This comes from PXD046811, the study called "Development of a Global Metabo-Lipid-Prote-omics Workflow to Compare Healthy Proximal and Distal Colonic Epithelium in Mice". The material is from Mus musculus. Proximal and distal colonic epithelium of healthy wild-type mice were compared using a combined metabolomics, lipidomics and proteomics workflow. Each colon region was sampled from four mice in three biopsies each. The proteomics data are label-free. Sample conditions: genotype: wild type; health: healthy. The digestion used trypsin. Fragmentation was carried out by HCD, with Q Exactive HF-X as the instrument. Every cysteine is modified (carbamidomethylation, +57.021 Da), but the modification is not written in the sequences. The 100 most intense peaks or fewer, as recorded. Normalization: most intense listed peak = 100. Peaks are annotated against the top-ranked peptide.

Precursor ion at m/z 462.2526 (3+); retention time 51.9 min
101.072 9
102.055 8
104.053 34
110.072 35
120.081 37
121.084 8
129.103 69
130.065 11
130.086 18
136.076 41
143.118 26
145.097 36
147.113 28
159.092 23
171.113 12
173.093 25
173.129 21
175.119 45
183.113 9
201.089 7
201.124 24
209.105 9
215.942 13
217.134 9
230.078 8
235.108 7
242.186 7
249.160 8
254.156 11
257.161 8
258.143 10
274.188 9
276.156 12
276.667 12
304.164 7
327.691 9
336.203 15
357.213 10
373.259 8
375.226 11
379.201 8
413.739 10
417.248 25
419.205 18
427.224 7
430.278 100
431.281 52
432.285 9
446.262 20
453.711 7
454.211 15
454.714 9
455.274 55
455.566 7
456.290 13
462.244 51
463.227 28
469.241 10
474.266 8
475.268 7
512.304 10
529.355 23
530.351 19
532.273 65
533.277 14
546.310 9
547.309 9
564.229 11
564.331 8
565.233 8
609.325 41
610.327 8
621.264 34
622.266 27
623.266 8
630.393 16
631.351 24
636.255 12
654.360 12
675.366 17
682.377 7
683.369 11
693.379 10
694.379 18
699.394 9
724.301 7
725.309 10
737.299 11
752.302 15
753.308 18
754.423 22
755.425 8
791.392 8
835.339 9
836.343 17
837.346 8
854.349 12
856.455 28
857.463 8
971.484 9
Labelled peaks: 175.12 (y1 +R), 304.16 (y2 +E), 417.25 (y3 +L), 532.27 (y4 +D), 856.46 (y8), 971.48 (y9 +D), 173.09 (b2 +TA), 683.37 (b7), 609.33 (b6-17), 145.10 (a2), 357.21 (int LKD), 102.06 (imm(E)), 533.28 (y4 M+1), 610.33 (b6-17 M+1), 857.46 (y8 M+1)
Ranked matches:
- TALKDPGAVDLER (very high)
Intensity explained: 19%
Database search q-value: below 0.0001
Organism: Mus musculus
Precursor neutral mass: 1383.736 Da
Apparently also in the isolation window: RYEDGMTVGVVR (3+, m/z 461.23): 274.19 (y2), 373.26 (y3), 430.28 (y4), 621.26 (b5), 630.39 (y6), 752.30 (b6)